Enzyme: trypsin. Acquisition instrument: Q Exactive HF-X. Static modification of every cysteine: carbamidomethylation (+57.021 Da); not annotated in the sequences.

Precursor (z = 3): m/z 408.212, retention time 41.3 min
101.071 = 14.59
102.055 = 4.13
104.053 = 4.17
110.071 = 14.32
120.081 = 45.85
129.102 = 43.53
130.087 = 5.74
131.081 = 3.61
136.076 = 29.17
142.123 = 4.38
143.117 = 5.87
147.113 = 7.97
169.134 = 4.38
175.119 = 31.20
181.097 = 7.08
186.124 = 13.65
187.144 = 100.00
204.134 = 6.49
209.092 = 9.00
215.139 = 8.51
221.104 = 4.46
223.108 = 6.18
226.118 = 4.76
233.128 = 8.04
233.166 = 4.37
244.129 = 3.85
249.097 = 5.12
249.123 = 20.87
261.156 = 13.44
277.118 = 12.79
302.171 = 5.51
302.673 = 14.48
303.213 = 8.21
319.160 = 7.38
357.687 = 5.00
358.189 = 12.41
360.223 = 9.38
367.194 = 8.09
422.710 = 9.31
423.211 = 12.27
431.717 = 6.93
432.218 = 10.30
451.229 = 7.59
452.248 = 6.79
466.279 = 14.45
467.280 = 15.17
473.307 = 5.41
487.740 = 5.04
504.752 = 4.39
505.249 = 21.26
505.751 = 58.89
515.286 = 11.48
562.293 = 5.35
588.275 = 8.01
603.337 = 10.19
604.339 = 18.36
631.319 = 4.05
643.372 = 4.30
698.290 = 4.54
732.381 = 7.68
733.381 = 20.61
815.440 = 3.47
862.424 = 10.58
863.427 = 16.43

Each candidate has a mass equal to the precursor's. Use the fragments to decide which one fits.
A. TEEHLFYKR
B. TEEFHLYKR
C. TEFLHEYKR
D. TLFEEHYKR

Candidate D: TLFEEHYKR. Matched b and y ion counts: 3 for A, 3 for B, 4 for C and 8 for D.

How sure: 0.99
Assigned peaks: 102.055 (imm E), 110.071 (imm H), 120.081 (imm F), 136.076 (imm Y), 175.119 (y1), 187.144 (a2), 215.139 (b2), 302.171 (y4^2), 303.213 (y2), 357.687 (y5-H2O^2), 466.279 (y3), 504.752 (y7^2), 603.337 (y4), 732.381 (y5)